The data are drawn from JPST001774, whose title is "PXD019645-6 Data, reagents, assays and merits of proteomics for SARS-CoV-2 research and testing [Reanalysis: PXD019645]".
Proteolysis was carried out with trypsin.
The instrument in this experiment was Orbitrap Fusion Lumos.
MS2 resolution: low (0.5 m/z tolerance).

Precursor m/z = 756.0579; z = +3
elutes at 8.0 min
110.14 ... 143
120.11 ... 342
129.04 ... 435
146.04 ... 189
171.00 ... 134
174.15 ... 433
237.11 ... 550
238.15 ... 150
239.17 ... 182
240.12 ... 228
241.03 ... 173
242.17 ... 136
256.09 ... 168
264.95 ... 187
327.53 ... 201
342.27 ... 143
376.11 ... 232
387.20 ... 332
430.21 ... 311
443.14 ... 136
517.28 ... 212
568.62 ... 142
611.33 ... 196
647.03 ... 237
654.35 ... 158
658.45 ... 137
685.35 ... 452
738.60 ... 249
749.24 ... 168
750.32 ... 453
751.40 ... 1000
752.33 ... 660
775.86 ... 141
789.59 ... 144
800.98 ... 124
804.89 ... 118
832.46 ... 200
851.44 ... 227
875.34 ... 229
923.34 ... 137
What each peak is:
430.21	y4
654.35	y6 +HS
751.40	y7 +P
611.33	y11^2
647.03	y12^2 +A
775.86	y14^2 +EQ
129.04	b2^2 +QQ
239.17	b2-H2O
240.12	b2-NH3
387.20	b3-NH3
376.11	a3 or y7^2
517.28	y5 or b4
875.34	y16^2 or b15^2
750.32	precursor-H2O^3
110.14	H immonium
120.11	F immonium
Suggested sequence: QQFLSLEQANKEVPHSSPAR (confidence 90%)
PTMs: none
Monoisotopic mass: 2265.1502 Da